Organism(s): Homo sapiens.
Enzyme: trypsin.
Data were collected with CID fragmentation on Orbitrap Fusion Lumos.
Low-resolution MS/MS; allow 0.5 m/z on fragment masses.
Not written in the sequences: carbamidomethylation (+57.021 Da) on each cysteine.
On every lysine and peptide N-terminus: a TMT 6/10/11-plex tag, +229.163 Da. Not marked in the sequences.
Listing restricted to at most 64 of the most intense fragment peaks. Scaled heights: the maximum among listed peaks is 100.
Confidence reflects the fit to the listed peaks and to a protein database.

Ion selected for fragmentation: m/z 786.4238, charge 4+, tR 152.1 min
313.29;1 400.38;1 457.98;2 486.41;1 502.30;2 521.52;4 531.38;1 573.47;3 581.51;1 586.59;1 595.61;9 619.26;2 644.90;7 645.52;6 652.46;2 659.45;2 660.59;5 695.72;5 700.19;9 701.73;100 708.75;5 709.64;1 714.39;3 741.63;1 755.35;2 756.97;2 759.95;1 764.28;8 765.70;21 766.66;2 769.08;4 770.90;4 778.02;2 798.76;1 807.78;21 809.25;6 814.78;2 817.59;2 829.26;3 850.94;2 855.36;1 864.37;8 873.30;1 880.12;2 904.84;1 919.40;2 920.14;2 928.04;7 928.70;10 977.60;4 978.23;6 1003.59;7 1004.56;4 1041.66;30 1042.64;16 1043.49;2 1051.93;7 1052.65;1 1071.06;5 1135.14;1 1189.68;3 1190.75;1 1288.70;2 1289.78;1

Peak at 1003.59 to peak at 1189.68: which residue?
Spacing 186.09 -> tryptophan (W), residue mass 186.08.

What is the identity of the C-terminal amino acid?
It is arginine (R).

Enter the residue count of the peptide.
Number of residues: 24.

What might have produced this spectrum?
AVMEQSGAWVQLSQKPDGINLQER
Confidence in the match: 99%

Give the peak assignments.
| m/z | ion |
|---|---|
| 701.73 | b15 3+ |
| 1041.66 | y9 |
| 765.70 | b12 2+ |
| 807.78 | y12 2+ |
| 1042.64 | y9 M+1 |
| 700.19 | y10 2+ |
| 595.61 | b9 2+ |
| 764.28 | y11 2+ |
| 864.37 | y13 2+ or b14-H2O 2+ |
| 1051.93 | b15 2+ |
| 1003.59 | b8 |
| 928.04 | y14 2+ |
| 809.25 | b13 2+ |
| 660.59 | b4 |
| 521.52 | y9 2+ |
| 1004.56 | b8 M+1 |
| 977.60 | y15 2+ |
| 1189.68 | b9 |
| 659.45 | y5 |
| 1190.75 | b9 M+1 |

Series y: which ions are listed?
y5, y9, y10, y11, y12, y14 and y15.

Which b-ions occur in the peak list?
b4, b8, b9, b12, b13 and b15.